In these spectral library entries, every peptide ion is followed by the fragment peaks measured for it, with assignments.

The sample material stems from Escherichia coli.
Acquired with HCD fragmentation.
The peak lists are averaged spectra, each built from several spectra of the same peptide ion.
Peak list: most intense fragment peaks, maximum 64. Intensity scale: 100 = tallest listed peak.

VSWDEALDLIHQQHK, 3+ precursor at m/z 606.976
129.102;36 [y1-H2O]
130.065;23
130.086;23 [y1-NH3]
132.081;18
136.076;27
141.102;12
143.118;11
147.113;33 [y1]
155.082;6
157.134;6
159.092;100 [immonium W]
159.113;33 [a2]
169.097;11 [b2-H2O]
169.134;24
170.060;20
171.113;18
175.119;34
183.149;18
185.129;6
185.165;6
187.087;14
187.108;22 [b2]
187.144;19
197.129;19
200.139;12
201.123;9
202.085;12
211.144;16
215.139;24
217.082;13
228.134;12
234.145;44
242.150;46
244.166;33
245.077;36
246.124;31
246.156;13
266.161;10 [y2-H2O]
274.120;18
282.181;5
284.123;9
284.159;10
284.173;21 [y2]
285.087;14
300.155;13 [int(ALD)]
301.781;17
316.114;25 [int(DEA)]
365.185;24
376.173;7
389.146;13 [int(SWD)]
395.204;6 [y3-NH3]
412.230;7 [y3]
431.156;7 [int(WDE)]
436.222;23
523.264;9 [y4-NH3]
540.290;13 [y4]
544.226;9
677.348;41 [y5]
790.430;16 [y6]
903.516;14 [y7]
928.473;15
1015.508;17
1018.544;21 [y8]
1131.626;10 [y9]
Confidence in the match: 0.99

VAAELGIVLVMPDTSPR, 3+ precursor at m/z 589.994
129.102;35
130.086;7
136.075;33
143.118;10 [a2]
147.112;20
156.077;11
157.134;7
169.096;8
171.150;7
173.092;30
175.119;40 [y1]
183.113;7
185.165;9
187.107;10
191.118;10
197.128;8
201.087;46
201.104;8
201.123;11
213.087;7
215.102;7
215.139;29
219.112;24
225.124;7
232.140;10
243.133;41
249.122;7
258.108;23
261.160;8
277.118;37
285.157;10
314.170;18 [int(AEL)]
318.182;8
336.671;40 [y6^2+]
348.155;23
354.166;19
372.175;6
390.204;10
443.727;7
460.249;46 [y4]
541.294;8 [b6]
555.313;7
561.320;7
572.310;18
575.277;9 [y5]
615.311;20
630.361;7
654.381;11 [b7]
660.396;7
661.395;9
672.328;100 [y6]
714.376;28
753.446;27 [b8]
755.384;10
774.479;8
803.369;23 [y7]
804.385;7 [y7 isotope]
827.463;26
902.440;22 [y8]
910.443;7
956.504;30
978.571;23
982.492;9
1069.586;22
Confidence in the match: 0.99

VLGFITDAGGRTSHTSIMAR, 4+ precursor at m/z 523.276
147.077;5
147.113;26
157.134;11
169.134;16
171.113;7
173.129;7
175.120;16 [y1]
177.103;27
183.150;14
185.129;6
185.165;59 [a2]
186.125;16
187.145;31
197.129;21
201.124;8
205.098;17
207.113;9
211.145;19
213.161;20 [b2]
215.140;23
217.082;20
217.135;8
223.156;27
226.119;8
226.156;5
229.155;35
233.129;27
233.165;10
244.130;9
244.166;20
245.130;9
251.151;36
260.197;22
261.124;24
261.157;8
263.140;85
270.182;7 [b3]
301.060;10
310.214;15
341.220;6
342.185;10 [int(AGGR)]
360.195;25
514.788;8
552.319;10
577.315;13 [y5]
637.326;20 [y12^2+]
664.337;9
672.846;63 [y13^2+]
678.360;11 [y6]
721.357;8 [y14-H2O^2+]
721.849;8 [y14-NH3^2+]
722.351;13
730.359;46 [y14^2+]
758.870;6
761.443;10
771.877;13 [y15-H2O^2+]
772.374;14 [y15-NH3^2+]
780.883;100 [y15^2+]
795.481;16
819.405;11
832.480;29
837.424;29 [y16^2+]
932.489;11
939.473;6 [y18^2+]
Confidence in the match: 0.99

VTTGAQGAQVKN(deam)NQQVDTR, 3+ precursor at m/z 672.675
147.113;13
155.117;5
157.096;4
158.092;3 [y1-NH3]
159.077;15 [int(TG)]
173.128;45 [a2]
175.120;23 [y1]
183.113;21 [b2-H2O]
185.092;9 [int(TT-H2O)]
200.103;8 [int(AQ)]
201.123;32 [b2]
203.102;4 [int(TT)]
212.103;7 [int(TGA-H2O)]
218.149;7
230.113;8 [int(TGA)]
242.113;4
276.167;100 [y2]
284.161;12 [b3-H2O]
340.161;5
368.156;6
391.194;12 [y3]
490.262;11 [y4]
552.277;12 [y9^2+]
558.266;9
567.288;9
601.260;9
602.290;73
615.295;14
618.322;11 [y5]
623.829;13
627.648;18
645.333;10
655.302;10
655.818;15
657.326;6 [y11-NH3^2+]
658.314;5
663.813;27
665.839;6 [y11^2+]
701.360;10 [y12^2+]
721.355;6 [y13-NH3^2+]
729.869;47 [y13^2+]
746.375;9 [y6]
784.893;7 [y14-H2O^2+]
785.387;33 [y14-NH3^2+]
793.900;19 [y14^2+]
797.390;6
801.409;7
829.414;21 [y15^2+]
844.408;6
849.416;7 [y16-NH3^2+]
857.927;57 [y16^2+]
860.418;50 [y7]
899.944;10 [y17-NH3^2+]
908.451;80 [y17^2+]
930.446;6
956.477;7
957.458;8
958.433;6
958.975;26 [y18^2+]
975.449;66 [y8]
1103.545;32 [y9]
1202.612;12 [y10]
1330.663;6 [y11]
Confidence in the match: 0.95